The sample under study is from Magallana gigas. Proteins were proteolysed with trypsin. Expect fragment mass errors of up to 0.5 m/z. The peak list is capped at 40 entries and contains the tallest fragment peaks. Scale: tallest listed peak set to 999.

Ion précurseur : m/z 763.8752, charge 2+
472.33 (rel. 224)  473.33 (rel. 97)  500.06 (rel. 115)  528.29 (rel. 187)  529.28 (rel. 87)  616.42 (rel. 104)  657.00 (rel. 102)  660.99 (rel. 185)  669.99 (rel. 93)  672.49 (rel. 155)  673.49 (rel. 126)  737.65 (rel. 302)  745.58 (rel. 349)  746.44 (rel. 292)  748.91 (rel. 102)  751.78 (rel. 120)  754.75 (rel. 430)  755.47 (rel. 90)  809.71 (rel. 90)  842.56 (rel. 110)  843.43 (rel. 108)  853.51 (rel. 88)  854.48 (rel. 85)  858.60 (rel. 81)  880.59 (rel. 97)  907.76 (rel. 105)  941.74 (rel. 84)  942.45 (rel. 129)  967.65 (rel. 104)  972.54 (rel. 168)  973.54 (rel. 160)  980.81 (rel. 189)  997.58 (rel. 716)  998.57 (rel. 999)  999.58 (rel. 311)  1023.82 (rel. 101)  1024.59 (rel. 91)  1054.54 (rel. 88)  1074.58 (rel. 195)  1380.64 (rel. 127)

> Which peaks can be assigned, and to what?
616.42 → y5
745.58 → y6 +E
858.60 → y7 +L
973.54 → y8 +D
1074.58 → y9 +T
669.99 → y11²⁺ +TY
1380.64 → b12
660.99 → y11-H2O²⁺
754.75 → precursor-H2O²⁺

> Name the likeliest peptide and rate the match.
GMTYTDLENELLK (prob. 99%)

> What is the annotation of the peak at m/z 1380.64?
Peak at m/z 1380.64, assigned b12: the first 12 residues (GMTYTDLENELL), charge 1+.

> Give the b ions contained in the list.
b12.

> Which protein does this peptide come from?
Tyrosine-protein kinase (CGI_10020403, K1QPA0), residues 118 to 130 (not unique: other genes encoding it, 1).

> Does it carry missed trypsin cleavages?
Count: 0.